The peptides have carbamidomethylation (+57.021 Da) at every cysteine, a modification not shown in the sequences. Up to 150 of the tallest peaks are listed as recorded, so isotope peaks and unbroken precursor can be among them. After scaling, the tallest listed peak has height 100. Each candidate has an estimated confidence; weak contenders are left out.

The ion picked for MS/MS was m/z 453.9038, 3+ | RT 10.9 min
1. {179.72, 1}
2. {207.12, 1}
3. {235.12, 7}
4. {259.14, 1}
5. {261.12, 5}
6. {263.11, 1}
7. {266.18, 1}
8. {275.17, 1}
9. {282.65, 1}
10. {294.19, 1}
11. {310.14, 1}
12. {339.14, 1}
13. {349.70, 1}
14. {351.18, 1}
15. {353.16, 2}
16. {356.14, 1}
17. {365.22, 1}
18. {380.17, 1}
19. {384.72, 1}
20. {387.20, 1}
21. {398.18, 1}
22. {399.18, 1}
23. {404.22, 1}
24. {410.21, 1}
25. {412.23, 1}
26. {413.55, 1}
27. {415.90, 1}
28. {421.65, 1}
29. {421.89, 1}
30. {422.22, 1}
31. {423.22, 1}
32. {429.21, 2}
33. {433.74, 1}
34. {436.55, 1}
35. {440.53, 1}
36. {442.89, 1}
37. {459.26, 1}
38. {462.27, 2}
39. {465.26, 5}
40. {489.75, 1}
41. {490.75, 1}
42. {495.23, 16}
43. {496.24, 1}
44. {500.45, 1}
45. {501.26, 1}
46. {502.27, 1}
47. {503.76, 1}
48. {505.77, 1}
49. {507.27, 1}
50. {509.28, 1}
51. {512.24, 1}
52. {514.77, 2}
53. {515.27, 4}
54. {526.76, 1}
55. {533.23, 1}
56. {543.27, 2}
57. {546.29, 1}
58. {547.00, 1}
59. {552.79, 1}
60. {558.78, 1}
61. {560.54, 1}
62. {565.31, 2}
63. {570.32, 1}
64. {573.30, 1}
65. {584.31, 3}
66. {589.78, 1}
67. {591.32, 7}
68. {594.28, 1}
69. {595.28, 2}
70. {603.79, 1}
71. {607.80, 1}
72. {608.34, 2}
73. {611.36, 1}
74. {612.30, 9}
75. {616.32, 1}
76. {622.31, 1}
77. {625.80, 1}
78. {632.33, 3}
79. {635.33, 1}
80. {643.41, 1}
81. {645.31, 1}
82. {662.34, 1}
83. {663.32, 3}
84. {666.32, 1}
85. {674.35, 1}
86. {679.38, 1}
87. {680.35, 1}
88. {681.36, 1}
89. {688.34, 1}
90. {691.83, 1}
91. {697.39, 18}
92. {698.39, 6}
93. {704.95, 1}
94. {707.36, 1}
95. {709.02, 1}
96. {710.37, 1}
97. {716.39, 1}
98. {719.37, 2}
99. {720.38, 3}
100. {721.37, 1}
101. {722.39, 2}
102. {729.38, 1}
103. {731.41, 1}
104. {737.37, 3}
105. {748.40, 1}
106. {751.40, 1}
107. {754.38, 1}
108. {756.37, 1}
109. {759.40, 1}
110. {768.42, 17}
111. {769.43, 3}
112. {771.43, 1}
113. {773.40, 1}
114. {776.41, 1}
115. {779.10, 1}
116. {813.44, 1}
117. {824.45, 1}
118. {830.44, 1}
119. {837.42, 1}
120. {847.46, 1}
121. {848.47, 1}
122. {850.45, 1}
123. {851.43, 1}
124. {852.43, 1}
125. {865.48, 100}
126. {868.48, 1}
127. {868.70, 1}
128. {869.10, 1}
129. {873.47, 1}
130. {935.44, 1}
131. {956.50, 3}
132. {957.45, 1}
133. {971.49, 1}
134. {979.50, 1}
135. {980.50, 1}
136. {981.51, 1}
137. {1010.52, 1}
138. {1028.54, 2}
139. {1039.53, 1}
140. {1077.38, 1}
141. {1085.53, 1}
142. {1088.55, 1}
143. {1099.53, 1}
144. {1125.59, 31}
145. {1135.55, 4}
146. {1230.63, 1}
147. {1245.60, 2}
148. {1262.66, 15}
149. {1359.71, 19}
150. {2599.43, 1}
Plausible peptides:
1) PHPYPALT[Dehydrated]PEQK (0.70)
2) PHPYPALTPE[Dehydrated]QK (0.15)
3) none of these (0.15)
Source protein: Fructose-bisphosphate aldolase A (Aldoa, P05064); Position in protein: 2-13; Precursor neutral mass: 1358.690 Da
Fragment annotation (best match): 275.17 is y2, 404.22 is y3, 501.26 is y4, 584.31 is y5, 697.39 is y6, 768.42 is y7, 384.72 is y7²⁺, 865.48 is y8, 1028.54 is y9, 514.77 is y9²⁺, 1125.59 is y10, 1262.66 is y11, 235.12 is b2, 495.23 is b4, 663.32 is b6, 776.41 is b7, 956.50 is b9, 1085.53 is b10, 543.27 is b10²⁺, 679.38 is y6-H2O, 680.35 is y6-NH3, 751.40 is y7-NH3, 847.46 is y8-H2O, 1010.52 is y9-H2O, 505.77 is y9-H2O²⁺, 645.31 is b6-H2O, 207.12 is a2, 635.33 is a6, 1359.71 is p, 261.12 is internal PY, 310.14 is internal T[Dehydrated]PE, 365.22 is internal PALT[Dehydrated], 423.22 is internal LT[Dehydrated]PE, 429.21 is internal PYPA, 462.27 is internal PALT[Dehydrated]P, 591.32 is internal PALT[Dehydrated]PE, 496.24 is b4 isotope, 681.36 is y6-NH3 isotope, 698.39 is y6 isotope, 769.43 is y7 isotope

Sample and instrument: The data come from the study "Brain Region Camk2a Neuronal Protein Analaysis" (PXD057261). The sample was taken from Mus musculus. Digestion: trypsin. The spectra were recorded on timsTOF Pro.